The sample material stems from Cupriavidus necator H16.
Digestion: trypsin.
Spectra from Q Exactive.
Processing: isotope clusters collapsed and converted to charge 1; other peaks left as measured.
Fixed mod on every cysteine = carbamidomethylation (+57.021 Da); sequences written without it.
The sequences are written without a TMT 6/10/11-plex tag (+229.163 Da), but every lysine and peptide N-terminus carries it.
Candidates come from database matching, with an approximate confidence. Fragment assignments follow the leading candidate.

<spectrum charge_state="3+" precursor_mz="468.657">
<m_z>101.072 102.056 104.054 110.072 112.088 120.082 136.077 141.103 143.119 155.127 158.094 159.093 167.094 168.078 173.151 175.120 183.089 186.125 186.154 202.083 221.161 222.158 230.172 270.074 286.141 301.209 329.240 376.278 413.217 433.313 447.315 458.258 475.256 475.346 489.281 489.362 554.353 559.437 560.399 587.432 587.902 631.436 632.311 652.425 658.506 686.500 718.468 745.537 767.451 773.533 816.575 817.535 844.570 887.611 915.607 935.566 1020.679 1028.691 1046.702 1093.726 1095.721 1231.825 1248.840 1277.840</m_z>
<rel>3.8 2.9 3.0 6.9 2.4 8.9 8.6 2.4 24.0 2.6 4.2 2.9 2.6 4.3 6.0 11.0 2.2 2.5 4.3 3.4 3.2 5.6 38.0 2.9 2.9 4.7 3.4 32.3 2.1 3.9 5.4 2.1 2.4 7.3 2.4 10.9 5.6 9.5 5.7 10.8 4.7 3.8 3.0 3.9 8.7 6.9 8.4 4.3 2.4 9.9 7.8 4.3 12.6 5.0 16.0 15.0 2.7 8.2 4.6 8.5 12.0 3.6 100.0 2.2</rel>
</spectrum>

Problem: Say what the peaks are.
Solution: {"y1 +K": 376.278, "y2 +L": 489.362, "y3 +A": 560.399, "y4 +A": 631.436, "y5 +S": 718.468, "y6 +V": 817.535, "b1 +K": 587.432, "b2 +V": 686.500, "b3 +S": 773.533, "b4 +A": 844.570, "b5 +A": 915.607, "b6 +L": 1028.691, "a1": 559.437, "a2": 658.506, "a3": 745.537, "a4": 816.575, "a5": 887.611, "whole tag": 230.172}

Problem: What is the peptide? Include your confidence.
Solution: KVSAALK - 99%

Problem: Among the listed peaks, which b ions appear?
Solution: b1, b2, b3, b4, b5 and b6.

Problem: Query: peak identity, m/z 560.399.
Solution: The signal at m/z 560.399 corresponds to y3, namely the last 3 residues (ALK), charge 1+.